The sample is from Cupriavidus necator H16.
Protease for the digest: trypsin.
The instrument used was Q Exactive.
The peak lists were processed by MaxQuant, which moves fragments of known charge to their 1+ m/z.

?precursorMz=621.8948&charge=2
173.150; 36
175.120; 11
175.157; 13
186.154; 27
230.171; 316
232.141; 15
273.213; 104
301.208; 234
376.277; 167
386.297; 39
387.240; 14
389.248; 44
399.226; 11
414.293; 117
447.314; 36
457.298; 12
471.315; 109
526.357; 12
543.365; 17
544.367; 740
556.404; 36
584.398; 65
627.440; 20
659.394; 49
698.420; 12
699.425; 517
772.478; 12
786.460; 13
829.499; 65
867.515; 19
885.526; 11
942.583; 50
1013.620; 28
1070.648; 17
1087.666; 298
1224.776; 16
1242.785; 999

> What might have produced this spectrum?
[TMT6plex]-ALGLDPAK[TMT6plex]
Reliability: firm
Other contenders: none

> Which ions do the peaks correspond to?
{"376.277": "y1", "447.314": "y2", "544.367": "y3", "659.394": "y4", "772.478": "y5", "829.499": "y6", "942.583": "y7", "301.208": "b1", "414.293": "b2", "471.315": "b3", "584.398": "b4", "699.425": "b5", "867.515": "b7", "526.357": "y3-18", "273.213": "a1", "386.297": "a2", "556.404": "a4", "1242.785": "precursor", "399.226": "int(LGLD)", "230.171": "cleaved tag"}